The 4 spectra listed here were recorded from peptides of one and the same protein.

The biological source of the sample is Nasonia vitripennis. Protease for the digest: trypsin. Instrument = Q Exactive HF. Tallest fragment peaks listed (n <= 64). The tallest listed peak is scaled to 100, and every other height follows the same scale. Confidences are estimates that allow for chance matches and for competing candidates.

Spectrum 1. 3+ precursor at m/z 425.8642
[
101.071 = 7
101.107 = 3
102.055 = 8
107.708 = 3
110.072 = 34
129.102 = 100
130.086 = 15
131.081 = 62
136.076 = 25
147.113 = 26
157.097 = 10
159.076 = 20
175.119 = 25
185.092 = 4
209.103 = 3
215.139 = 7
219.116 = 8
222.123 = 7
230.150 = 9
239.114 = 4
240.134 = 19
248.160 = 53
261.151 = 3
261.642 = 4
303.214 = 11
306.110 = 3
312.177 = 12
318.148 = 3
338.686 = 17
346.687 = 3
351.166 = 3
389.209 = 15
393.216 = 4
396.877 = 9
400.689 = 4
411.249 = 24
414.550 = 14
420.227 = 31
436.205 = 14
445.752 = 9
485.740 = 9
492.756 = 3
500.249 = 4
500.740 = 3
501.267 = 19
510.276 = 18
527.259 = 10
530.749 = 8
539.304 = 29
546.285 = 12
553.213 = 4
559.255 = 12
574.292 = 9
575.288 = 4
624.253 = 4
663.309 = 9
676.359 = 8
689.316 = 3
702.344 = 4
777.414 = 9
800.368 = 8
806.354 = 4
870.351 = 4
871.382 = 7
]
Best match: SAM(+15.99)VAHYHDTK
Certainty: 99%
Alternative assignments: none in contention
Peak assignments: y1 = 147.113, y2 = 248.160, y4 = 500.249, y5 = 663.309, y6 = 800.368, y6 2+ = 400.689, y7 2+ = 436.205, y8 2+ = 485.740, y9 2+ = 559.255, b2 = 159.076, b3 = 306.110, y1-H2O = 129.102, y1-NH3 = 130.086, y2-H2O = 230.150, y9-CH4SO 2+ = 527.259, a2 = 131.081, int. AM(+15.99)V = 318.148, int. HYHD = 553.213, imm K = 101.107, imm H = 110.072, imm Y = 136.076
Looks chimeric with: EKELTHQVHR, charge 3, m/z 426.23; its peaks: y1 = 175.119, y2 = 312.177, y3 = 411.249, y4 = 539.304, y5 = 676.359, y6 = 777.414

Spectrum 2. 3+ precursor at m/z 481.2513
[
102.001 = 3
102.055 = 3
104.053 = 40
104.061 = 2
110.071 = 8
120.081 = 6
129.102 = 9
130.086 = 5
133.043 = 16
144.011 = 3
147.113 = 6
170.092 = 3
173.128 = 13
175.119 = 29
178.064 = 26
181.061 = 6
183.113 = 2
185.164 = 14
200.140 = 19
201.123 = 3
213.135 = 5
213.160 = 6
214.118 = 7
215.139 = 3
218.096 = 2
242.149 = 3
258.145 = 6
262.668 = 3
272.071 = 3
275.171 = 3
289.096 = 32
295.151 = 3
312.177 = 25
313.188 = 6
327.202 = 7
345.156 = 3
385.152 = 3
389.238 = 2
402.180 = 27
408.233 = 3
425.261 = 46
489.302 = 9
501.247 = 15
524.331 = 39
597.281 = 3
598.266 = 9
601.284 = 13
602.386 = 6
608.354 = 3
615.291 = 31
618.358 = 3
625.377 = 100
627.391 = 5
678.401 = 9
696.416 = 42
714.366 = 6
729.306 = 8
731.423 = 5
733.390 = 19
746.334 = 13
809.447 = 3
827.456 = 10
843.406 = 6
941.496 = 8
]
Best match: C(+57.02)QLVNMATVLHR
Certainty: 99%
Alternative assignments: none in contention
Peak assignments: y1 = 175.119, y2 = 312.177, y3 = 425.261, y3 2+ = 213.135, y4 = 524.331, y4 2+ = 262.668, y5 = 625.377, y5 2+ = 313.188, y6 = 696.416, y7 = 827.456, y8 = 941.496, b2 = 289.096, b3 = 402.180, b4 = 501.247, b5 = 615.291, b6 = 746.334, y2-NH3 = 295.151, y3-NH3 = 408.233, y5-NH3 = 608.354, y6-H2O = 678.401, y7-H2O = 809.447, b2-NH3 = 272.071, b3-NH3 = 385.152, b5-H2O = 597.281, b5-NH3 = 598.266, b6-NH3 = 729.306, a1 = 133.043, int. TV-CO = 173.128, int. TV-H2O = 183.113, int. LV-CO = 185.164, int. TV = 201.123, int. LV = 213.160, int. VN = 214.118, int. QL = 242.149, int. LVN = 327.202, int. VNM = 345.156, imm M = 104.053, imm H = 110.071

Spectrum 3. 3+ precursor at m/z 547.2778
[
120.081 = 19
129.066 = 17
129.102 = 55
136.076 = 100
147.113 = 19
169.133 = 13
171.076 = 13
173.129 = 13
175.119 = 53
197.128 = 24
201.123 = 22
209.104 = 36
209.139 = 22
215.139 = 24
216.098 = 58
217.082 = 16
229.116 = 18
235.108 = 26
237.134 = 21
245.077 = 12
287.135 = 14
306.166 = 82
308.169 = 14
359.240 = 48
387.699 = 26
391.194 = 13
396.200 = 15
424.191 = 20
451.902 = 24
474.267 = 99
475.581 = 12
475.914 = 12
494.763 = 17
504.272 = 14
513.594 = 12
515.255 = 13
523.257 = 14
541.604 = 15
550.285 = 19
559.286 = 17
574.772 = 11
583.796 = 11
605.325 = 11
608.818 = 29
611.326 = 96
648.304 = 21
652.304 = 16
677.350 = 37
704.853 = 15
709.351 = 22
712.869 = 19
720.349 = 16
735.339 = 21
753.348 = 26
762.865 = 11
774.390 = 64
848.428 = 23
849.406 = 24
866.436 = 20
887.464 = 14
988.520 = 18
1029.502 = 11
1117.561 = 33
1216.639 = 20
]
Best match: TNAHVETLYHDIAR
Certainty: 99%
Alternative assignments: none in contention
Peak assignments: y1 = 175.119, y3 = 359.240, y4 = 474.267, y5 = 611.326, y5 2+ = 306.166, y6 = 774.390, y6 2+ = 387.699, y7 = 887.464, y8 = 988.520, y8 2+ = 494.763, y9 = 1117.561, y9 2+ = 559.286, y10 = 1216.639, y10 2+ = 608.818, y11 2+ = 677.350, y11 3+ = 451.902, y12 2+ = 712.869, y12 3+ = 475.581, y13 3+ = 513.594, b2 = 216.098, b3 = 287.135, b4 = 424.191, b5 = 523.257, b6 = 652.304, b7 = 753.348, b8 = 866.436, b9 = 1029.502, b9 2+ = 515.255, y9-H2O 2+ = 550.285, b7-H2O = 735.339, b8-H2O = 848.428, b8-NH3 = 849.406, b10-H2O 2+ = 574.772, a4 = 396.200, parent-NH3 3+ = 541.604, int. TL-H2O = 197.128, int. VE-CO = 201.123, int. AH = 209.104, int. HV-CO = 209.139, int. TL = 215.139, int. VE = 229.116, int. HV = 237.134, int. AHV = 308.169, imm Y = 136.076, y12 3+ M+1 = 475.914

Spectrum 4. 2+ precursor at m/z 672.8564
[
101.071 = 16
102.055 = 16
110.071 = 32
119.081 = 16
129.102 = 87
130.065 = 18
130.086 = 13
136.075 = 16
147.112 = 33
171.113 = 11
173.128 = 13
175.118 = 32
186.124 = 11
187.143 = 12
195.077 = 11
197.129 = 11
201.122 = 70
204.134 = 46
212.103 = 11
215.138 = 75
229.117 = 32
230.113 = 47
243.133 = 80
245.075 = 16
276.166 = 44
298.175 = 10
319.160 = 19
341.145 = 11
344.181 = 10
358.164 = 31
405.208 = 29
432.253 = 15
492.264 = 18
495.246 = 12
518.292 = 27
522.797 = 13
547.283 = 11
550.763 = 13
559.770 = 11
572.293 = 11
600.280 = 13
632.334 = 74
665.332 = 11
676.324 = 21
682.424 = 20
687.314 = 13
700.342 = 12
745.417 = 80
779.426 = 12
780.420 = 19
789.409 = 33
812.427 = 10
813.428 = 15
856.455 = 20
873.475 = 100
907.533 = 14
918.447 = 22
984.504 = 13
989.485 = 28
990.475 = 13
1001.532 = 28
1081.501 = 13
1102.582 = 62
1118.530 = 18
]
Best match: LETQQLNLETR
Certainty: 99%
Alternative assignments: none in contention
Peak assignments: y1 = 175.118, y2 = 276.166, y3 = 405.208, y4 = 518.292, y5 = 632.334, y6 = 745.417, y7 = 873.475, y8 = 1001.532, y9 = 1102.582, b2 = 243.133, b3 = 344.181, y7-NH3 = 856.455, y8-NH3 = 984.504, y8-H2O 2+ = 492.264, a2 = 215.138, int. TQ-H2O = 212.103, int. TQ = 230.113, imm Q = 101.071, imm E = 102.055

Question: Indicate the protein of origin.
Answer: Eukaryotic translation initiation factor 3 subunit A (100116055, A0A7M7GFH7).

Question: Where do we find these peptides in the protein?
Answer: TNAHVETLYHDIAR (168-181), LETQQLNLETR (225-235), CQLVNMATVLHR (521-532), SAMVAHYHDTK (551-561).

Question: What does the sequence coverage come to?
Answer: That is 48 of 1083 residues, so 4%.